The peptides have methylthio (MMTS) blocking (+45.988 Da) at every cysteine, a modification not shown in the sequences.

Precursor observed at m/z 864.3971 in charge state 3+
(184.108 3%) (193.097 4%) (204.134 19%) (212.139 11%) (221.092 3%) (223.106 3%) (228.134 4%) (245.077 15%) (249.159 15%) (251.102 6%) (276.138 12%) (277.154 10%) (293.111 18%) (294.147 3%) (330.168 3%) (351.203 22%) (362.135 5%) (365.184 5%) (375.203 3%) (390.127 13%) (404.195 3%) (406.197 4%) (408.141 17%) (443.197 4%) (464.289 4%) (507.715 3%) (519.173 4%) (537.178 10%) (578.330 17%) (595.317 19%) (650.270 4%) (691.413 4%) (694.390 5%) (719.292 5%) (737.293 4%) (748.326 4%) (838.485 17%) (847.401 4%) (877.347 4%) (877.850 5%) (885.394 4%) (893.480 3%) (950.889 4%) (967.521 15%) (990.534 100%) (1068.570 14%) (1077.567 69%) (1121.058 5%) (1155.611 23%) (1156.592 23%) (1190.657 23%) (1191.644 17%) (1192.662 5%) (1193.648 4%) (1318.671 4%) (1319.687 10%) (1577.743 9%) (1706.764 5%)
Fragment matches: [(204.134, "y2 +GK"), (351.203, "y3 +F"), (464.289, "y4 +L"), (578.330, "y5 +N"), (691.413, "y6 +I"), (838.485, "y7 +F"), (967.521, "y8 +E"), (1068.570, "y9 +T"), (1155.611, "y10 +S"), (1318.671, "y11 +Y"), (1577.743, "y14 +GDS"), (1706.764, "y15 +E"), (276.138, "b2 +M[Oxidation]K"), (404.195, "b3 +Q"), (748.326, "b6 +EQS"), (885.394, "b7 +H"), (443.197, "b7++"), (507.715, "b8++ +E"), (877.347, "b15++"), (950.889, "b16++ +F"), (212.139, "b2-CH4SO"), (375.203, "internal-FIN"), (877.850, "b15++ isotope")]
Proposed peptide: M[Oxidation]KQEQSHEGDSYSTEFINLFGK - 99%
Chemical formula: C112H167N29O40S | Calculated monoisotopic mass: 2590.1646 Da | Error: +1.9 ppm | Bonds covered: 15 of 21 | Taxon: Saccharomyces cerevisiae | Observed mass: 2590.169 Da | Residues the ladder does not order: M1-K2, E4-S6, G9-S11, G21-K22

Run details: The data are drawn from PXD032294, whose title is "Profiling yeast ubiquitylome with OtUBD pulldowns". Sample origin: Saccharomyces cerevisiae. Experimental condition: material: whole cell lysate, affinity pulldown eluate; medium: YPD; time: mid-exponential phase. Proteins were proteolysed with trypsin. MS instrument: Q Exactive.